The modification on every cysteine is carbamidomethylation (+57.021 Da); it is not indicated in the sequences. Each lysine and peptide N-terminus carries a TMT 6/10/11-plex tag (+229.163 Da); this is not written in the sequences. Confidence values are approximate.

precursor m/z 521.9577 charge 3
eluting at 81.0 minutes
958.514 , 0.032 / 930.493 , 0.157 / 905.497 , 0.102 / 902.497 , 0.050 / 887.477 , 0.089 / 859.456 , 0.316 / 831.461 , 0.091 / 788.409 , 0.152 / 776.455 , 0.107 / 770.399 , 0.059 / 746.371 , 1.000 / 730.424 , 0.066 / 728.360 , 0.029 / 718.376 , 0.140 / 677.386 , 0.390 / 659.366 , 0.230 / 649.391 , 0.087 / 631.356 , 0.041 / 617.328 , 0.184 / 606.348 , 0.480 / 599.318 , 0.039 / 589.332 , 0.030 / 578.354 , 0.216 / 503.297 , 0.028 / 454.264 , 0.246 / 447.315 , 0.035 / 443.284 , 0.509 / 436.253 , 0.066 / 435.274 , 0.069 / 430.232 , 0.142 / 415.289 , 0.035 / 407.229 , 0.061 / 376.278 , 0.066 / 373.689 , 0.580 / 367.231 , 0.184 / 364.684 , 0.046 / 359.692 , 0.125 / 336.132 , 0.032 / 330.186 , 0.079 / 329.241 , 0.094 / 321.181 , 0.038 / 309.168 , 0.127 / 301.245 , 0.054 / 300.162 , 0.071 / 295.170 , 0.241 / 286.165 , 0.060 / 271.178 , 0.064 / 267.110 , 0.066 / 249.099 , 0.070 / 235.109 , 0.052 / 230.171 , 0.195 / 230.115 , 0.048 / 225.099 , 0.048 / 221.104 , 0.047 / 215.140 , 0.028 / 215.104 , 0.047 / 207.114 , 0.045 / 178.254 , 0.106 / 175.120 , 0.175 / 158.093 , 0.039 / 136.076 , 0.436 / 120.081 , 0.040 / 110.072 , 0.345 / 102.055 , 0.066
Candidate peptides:
1. VNYAVEHSFLR (0.99)
Modifications: only the fixed ones | Elemental formula: C69[13C]4H111N18[15N]O19 | Monoisotopic mass: 1562.8408 Da | Cleavages seen: 8 of 10 | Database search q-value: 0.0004 | Protein match: Metal dependent phosphohydrolase (Dhaf_3619, B8FQU9) | Protein positions: 155-165 | Protein's organism: Desulfitobacterium hafniense | Precursor neutral mass: 1562.851 Da | Order not fixed by the main ion series: H7-S8, F9-L10
Marked peaks:
| m/z | ion |
|---|---|
| 175.120 | y1+ +R |
| 435.274 | y3+ +FL |
| 659.366 | y5+ +HS |
| 330.186 | y5++ |
| 788.409 | y6+ +E |
| 887.477 | y7+ +V |
| 958.514 | y8+ +A |
| 329.241 | b1+ +V |
| 443.284 | b2+ +N |
| 606.348 | b3+ +Y |
| 677.386 | b4+ +A |
| 776.455 | b5+ +V |
| 905.497 | b6+ +E |
| 158.093 | y1-NH3+ |
| 271.178 | y2-NH3+ |
| 321.181 | y5-H2O++ |
| 770.399 | y6-H2O+ |
| 301.245 | a1+ |
| 415.289 | a2+ |
| 578.354 | a3+ |
| 649.391 | a4+ |
| 207.114 | int(YA-CO) |
| 225.099 | int(HS) |
| 235.109 | int(YA) |
| 249.099 | int(EH-H2O) |
| 267.110 | int(EH) |
| 102.055 | immonium E |
| 110.072 | immonium H |
| 120.081 | immonium F |
| 136.076 | immonium Y |
| 230.171 | tag ion |

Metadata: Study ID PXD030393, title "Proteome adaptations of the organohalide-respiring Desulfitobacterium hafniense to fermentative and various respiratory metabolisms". This sample is of Desulfitobacterium hafniense DCB-2 origin. Desulfitobacterium hafniense strain DCB-2 was grown in six conditions (pyruvate fermentation and five respiratory combinations of electron donors: pyruvate, lactate, H2; and acceptors: fumarate, the organohalide 3-chloro-4-hydroxyphenylacetate) to identify proteins linked to each energy metabolism. Triplicate cultures (18 samples) were split over two TMT10plex sets with a pooled bridge channel, each set fractionated into 12 OFF-Gel fractions. Experimental condition: strain: DCB-2; material: cells; extract: OFF-Gel peptide fraction; fraction: 09. The digest was prepared with trypsin. How were the spectra acquired? On Orbitrap Fusion Lumos, using HCD.